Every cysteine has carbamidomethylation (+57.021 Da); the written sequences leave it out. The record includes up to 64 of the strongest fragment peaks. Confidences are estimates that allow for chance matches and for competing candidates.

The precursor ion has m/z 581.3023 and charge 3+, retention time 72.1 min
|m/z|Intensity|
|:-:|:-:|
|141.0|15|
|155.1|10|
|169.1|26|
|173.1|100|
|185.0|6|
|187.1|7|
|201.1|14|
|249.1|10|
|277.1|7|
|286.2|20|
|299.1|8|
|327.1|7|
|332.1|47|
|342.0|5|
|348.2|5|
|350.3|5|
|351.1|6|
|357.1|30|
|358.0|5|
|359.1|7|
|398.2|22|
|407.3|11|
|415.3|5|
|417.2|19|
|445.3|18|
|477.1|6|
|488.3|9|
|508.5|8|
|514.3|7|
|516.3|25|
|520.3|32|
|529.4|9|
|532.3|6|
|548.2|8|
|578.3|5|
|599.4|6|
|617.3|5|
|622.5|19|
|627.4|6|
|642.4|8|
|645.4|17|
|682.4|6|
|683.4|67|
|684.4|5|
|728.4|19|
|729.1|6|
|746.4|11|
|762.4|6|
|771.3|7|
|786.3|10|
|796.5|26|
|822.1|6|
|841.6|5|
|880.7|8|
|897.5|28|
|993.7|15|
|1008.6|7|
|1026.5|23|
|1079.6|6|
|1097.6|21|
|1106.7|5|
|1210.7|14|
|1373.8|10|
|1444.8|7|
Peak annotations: 155.1 -> y1; 286.2 -> y2; 357.1 -> y3; 520.3 -> y4; 683.4 -> y5; 796.5 -> y6; 897.5 -> y7; 1026.5 -> y8; 1097.6 -> y9; 1210.7 -> y10; 1373.8 -> y11; 1444.8 -> y12; 771.3 -> y13^2; 201.1 -> b2; 532.3 -> b5; 645.4 -> b6; 1008.6 -> y8-18; 1079.6 -> y9-18; 762.4 -> y13-18^2; 627.4 -> b6-18; 173.1 -> a2; 617.3 -> a6; 358.0 -> y3 isotope
Proposed peptide: SIPAYLAETLYYAMK[+8.0142] [high]
Modifications: a heavy SILAC label on K15
Molecular formula: C76[13C]6H124N14[15N]2O23S
Matched intensity: 51%
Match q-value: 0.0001
Protein: Annexin A5 (ANXA5, P08758)
Location: 246-260
Taxon: Homo sapiens
Order not fixed by the main ion series: S1-I2

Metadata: This one is from Homo sapiens. The proteins had been digested by trypsin. Acquired on Orbitrap Ascend with HCD. Low-resolution MS/MS; allow 0.5 m/z on fragment masses.